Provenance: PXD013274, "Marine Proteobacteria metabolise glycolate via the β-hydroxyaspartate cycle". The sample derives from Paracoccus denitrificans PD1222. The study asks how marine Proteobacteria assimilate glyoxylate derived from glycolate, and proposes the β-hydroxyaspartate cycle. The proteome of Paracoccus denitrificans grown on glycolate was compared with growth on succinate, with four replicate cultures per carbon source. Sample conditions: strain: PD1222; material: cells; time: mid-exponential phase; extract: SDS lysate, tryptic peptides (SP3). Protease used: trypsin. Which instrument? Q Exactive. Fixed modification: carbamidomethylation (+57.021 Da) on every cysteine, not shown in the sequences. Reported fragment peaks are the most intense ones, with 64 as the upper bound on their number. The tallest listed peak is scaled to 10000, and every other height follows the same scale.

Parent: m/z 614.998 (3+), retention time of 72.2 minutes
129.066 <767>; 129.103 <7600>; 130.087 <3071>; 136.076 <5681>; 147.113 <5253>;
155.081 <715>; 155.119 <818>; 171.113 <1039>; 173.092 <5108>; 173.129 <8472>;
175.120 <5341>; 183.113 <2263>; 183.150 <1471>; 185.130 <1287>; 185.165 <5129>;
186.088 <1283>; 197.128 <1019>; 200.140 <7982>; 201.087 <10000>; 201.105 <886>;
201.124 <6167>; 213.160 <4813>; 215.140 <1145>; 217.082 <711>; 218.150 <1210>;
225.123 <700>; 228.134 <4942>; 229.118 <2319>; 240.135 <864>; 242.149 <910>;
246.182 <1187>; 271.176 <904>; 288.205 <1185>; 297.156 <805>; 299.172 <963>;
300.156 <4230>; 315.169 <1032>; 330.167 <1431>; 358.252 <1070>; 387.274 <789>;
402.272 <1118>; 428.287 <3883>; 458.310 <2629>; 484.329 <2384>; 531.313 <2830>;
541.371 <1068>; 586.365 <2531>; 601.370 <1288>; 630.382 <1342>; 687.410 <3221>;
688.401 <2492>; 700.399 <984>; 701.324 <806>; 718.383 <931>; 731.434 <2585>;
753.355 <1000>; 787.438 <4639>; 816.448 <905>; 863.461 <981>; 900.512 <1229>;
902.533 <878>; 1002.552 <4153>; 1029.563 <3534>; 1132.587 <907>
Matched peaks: y1-H2O = 129.103, y1-NH3 = 130.087, y1 = 147.113, a2 = 173.092, y3(2+) = 173.129, b2 = 201.087, y2 = 246.182, internal NLS-H2O = 297.156, internal IAN = 299.172, b3 = 300.156, internal NLS = 315.169, internal LSE = 330.167, y4 = 402.272, y5 = 531.313, y6 = 630.382, y7 = 731.434, y11 = 1132.587
Assignment: AEVIANLSEGQTVEGVVK - very strong
PTMs: none
Share of listed intensity explained: 36%
Bonds covered: 10 of 17
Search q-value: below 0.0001
Protein: 30S ribosomal protein S1 (Pden_3786, A1B8K8)
Protein positions: 200-217
Precursor neutral mass: 1841.972 Da
Residues the ladder does not order: A1-E2, I4-L7, S8-Q11